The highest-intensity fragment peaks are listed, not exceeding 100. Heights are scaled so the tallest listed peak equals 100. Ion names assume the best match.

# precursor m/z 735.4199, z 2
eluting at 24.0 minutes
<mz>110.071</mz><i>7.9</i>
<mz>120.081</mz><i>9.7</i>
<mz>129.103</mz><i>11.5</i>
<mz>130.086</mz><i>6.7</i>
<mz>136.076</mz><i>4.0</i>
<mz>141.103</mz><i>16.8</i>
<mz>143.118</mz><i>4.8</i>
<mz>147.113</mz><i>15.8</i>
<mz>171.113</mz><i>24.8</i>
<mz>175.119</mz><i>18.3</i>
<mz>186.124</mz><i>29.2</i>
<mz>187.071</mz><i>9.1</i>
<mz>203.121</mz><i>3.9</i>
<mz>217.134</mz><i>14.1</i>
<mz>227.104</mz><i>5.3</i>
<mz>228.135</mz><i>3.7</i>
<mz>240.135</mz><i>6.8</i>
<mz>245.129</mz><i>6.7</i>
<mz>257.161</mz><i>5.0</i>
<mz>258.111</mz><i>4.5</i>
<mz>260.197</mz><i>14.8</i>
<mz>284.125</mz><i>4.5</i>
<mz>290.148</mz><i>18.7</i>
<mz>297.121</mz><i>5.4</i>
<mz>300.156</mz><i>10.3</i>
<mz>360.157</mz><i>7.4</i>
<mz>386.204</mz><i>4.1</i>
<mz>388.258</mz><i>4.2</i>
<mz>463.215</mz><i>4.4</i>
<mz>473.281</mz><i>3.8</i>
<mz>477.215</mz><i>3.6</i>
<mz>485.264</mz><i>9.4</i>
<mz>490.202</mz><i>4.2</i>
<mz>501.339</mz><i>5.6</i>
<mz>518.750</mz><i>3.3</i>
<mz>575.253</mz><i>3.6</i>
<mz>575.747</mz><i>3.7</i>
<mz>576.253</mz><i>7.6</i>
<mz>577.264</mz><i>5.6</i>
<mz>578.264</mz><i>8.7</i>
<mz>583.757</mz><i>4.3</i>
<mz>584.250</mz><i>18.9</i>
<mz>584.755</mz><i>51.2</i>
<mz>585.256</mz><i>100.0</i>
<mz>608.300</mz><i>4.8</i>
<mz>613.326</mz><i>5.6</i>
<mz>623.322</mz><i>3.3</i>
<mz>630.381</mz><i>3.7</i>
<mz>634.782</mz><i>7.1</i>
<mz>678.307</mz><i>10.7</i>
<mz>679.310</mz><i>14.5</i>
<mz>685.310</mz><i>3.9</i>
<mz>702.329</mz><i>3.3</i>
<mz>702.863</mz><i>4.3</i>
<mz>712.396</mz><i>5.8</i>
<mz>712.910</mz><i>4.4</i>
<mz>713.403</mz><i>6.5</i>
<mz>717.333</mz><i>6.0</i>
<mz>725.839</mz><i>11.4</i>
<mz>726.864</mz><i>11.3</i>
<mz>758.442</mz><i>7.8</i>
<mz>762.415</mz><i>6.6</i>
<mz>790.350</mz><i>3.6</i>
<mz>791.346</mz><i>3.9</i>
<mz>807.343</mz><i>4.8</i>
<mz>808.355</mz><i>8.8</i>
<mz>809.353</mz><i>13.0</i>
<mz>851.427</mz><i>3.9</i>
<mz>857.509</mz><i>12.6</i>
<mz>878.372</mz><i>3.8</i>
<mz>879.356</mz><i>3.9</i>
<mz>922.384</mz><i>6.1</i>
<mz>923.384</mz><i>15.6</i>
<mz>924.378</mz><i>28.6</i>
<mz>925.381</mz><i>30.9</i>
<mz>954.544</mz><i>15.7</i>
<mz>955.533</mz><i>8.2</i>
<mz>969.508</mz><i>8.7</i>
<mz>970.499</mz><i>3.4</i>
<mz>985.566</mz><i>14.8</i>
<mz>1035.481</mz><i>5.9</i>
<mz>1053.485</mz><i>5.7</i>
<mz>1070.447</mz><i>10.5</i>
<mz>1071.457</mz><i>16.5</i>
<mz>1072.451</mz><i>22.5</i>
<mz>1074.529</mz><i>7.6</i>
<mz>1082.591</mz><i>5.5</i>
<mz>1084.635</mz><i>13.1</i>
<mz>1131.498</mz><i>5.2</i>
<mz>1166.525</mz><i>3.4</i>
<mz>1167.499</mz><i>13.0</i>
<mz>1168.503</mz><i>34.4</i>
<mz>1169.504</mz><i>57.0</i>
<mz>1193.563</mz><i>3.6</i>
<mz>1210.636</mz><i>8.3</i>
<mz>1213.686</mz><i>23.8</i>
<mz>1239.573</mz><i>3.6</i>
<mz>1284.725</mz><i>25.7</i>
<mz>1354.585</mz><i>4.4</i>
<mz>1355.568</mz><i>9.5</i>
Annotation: [(147.113, "y1 +K"), (260.197, "y2 +L"), (388.258, "y3 +Q"), (501.339, "y4 +L"), (630.381, "y5 +E"), (758.442, "y6 +Q"), (857.509, "y7 +V"), (985.566, "y8 +Q"), (1084.635, "y9 +V"), (1213.686, "y10 +E"), (1284.725, "y11 +A"), (186.124, "b1 +(cam)-K"), (257.161, "b2 +A"), (386.204, "b3 +E"), (613.326, "b5 +VQ"), (712.396, "b6 +V"), (969.508, "b8 +QE"), (1082.591, "b9 +L"), (1210.636, "b10 +Q"), (129.103, "y1-H2O"), (130.086, "y1-NH3"), (240.135, "b2-NH3"), (300.156, "int AEV")]
Peptide: (cam)-KAEVQVQELQLK (70%); else K(cam)AEVQVQELQLK (20%)
Localization is not certain.

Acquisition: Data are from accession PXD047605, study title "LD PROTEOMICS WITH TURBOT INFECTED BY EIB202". Species: Scophthalmus maximus. Experimental condition: material: liver lipid droplets; time: 48 hours post-injection; treatment: PBS injection (control). Proteolysis was carried out with trypsin. Data were collected with HCD fragmentation on Q Exactive HF.